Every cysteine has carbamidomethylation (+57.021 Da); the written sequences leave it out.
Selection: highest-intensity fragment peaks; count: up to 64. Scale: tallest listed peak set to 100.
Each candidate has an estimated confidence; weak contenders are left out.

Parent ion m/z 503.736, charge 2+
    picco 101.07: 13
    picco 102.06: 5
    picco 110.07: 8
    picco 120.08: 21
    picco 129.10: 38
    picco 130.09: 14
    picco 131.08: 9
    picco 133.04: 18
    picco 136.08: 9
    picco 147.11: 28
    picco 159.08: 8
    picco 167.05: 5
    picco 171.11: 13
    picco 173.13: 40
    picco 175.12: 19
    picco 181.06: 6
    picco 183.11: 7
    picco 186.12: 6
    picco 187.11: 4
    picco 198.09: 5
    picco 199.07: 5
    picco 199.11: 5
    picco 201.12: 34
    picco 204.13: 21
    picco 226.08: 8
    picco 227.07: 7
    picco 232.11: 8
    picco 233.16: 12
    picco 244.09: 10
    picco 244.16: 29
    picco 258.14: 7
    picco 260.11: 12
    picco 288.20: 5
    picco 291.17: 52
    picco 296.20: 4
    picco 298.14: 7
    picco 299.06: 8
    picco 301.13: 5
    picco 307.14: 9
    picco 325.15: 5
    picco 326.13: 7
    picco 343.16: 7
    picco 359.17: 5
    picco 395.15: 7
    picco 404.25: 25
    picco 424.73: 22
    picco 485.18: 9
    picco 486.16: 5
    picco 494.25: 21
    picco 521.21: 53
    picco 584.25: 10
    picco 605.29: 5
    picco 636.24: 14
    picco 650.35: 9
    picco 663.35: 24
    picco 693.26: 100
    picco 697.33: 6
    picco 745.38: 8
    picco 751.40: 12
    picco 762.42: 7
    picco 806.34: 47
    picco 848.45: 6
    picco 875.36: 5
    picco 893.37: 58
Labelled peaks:
m/z 175.12: y1
m/z 521.21: y4
m/z 636.24: y5
m/z 693.26: y6
m/z 806.34: y7
m/z 893.37: y8
m/z 201.12: b2
m/z 875.36: y8-H2O
m/z 183.11: b2-H2O
m/z 296.20: b3-H2O
m/z 173.13: a2
m/z 258.14: SIG internal
m/z 343.16: IGDG internal
m/z 102.06: E immonium
m/z 133.04: C(cam) immonium
Peptide call: ISIGDGCER
Confidence: firm
Mods: only the fixed ones
Matched intensity: 42%
Protein match: Metalloendopeptidase (LOC116305783, A0A6P8J1E2)
Residues: 275-283
Neutral mass: 1005.457 Da

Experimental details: The sample originates from Actinia fragacea. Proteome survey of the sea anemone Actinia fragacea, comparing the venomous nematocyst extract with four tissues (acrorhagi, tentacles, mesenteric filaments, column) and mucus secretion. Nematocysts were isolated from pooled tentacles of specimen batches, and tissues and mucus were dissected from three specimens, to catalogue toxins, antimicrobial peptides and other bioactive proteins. Sample details: material: nematocysts; extract: SDT buffer protein extract, trypsin digest. The protease here was trypsin. Which instrument? Q Exactive HF.